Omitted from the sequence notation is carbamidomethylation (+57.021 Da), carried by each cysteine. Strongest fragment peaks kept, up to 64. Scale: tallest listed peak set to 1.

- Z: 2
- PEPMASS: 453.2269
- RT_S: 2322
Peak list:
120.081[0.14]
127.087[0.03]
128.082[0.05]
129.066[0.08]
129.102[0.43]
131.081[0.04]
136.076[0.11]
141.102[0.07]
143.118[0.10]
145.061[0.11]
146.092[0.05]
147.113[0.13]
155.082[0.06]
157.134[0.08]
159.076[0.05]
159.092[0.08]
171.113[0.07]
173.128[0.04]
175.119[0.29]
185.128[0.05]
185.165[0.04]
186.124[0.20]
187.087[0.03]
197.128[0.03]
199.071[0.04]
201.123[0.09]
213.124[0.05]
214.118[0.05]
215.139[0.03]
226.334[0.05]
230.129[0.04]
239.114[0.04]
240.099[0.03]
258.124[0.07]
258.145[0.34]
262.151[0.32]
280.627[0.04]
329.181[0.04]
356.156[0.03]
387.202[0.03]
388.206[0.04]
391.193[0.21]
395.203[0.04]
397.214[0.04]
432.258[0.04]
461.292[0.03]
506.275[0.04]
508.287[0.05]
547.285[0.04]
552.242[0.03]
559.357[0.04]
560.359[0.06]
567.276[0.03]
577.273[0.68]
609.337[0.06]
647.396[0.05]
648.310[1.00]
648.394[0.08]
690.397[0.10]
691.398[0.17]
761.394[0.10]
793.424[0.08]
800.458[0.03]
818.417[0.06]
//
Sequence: SGLAWESR (secure)
Mods: none
Formula: C39H60N12O13
Monoisotopic mass: 904.4403 Da
Mass error: -1.1 ppm
Bonds covered: 7 of 7
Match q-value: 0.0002
Protein match: Chondroitin sulfate proteoglycan 5 (Cspg5, Q9ERQ6)
Protein positions: 48-55
Organism: Rattus norvegicus
Precursor neutral mass: 904.439 Da
Residues the ladder does not order: none
Ions assigned: 648.31 y5+, 577.27 y4+, 258.15 b3+, 262.15 y2+, 175.12 y1+, 391.19 y3+, 145.06 b2+, 761.39 y6+, 143.12 internal GL-CO, 157.13 internal LA-CO, 159.09 Imm-W, 258.12 internal AW, 171.11 internal GL, 818.42 y7+, 185.13 internal LA, 280.63 y4-NH3++, 230.13 internal AW-CO, 329.18 b4+

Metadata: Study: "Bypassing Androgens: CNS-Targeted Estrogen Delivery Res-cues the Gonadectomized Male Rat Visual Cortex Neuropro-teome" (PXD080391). This one is from Rattus norvegicus. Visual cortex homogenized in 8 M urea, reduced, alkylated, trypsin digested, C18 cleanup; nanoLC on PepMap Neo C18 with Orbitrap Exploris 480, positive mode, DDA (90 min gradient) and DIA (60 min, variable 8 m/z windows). Sample details: strain: Brown Norway; material: visual cortex. Proteins were cut into peptides with trypsin. The instrument used was Orbitrap Exploris 480.